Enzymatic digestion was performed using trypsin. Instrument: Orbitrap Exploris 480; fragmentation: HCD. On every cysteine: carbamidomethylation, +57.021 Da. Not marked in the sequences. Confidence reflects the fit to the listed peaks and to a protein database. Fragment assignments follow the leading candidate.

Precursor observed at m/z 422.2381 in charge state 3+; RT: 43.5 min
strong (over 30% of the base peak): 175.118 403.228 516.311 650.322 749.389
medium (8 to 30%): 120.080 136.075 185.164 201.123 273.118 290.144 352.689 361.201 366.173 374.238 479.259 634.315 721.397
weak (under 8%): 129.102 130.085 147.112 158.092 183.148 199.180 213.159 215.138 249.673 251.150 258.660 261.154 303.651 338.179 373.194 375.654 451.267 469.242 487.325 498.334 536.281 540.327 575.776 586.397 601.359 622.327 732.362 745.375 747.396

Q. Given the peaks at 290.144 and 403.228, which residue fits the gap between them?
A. It works out to 113.084, which fits leucine or isoleucine (L/I) (residue mass 113.084).

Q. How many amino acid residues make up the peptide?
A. Its length is 11 residues.

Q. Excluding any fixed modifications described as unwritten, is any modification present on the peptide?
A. Nope.

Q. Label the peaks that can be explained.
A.
175.118  y1
290.144  y2
403.228  y3
516.311  y4
258.660  y4²⁺
366.173  b3
479.259  b4
536.281  b5
650.322  b6
749.389  b7
158.092  y1-NH3
273.118  y2-NH3
732.362  b7-NH3
201.123  a2
338.179  a3
451.267  a4
622.327  a6
721.397  a7
185.164  VL-CO internal
213.159  VL internal
251.150  LH internal

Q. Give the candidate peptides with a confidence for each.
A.
1) DLHLGNVLIDR (0.99)

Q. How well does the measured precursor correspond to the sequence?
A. Computed m/z 422.2385, giving -0.8 ppm error.

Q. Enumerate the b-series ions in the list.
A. b3, b4, b5, b6 and b7.

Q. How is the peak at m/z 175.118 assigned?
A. The peak at m/z 175.118 is assigned to y1, which represents the last residue (R), charge 1+.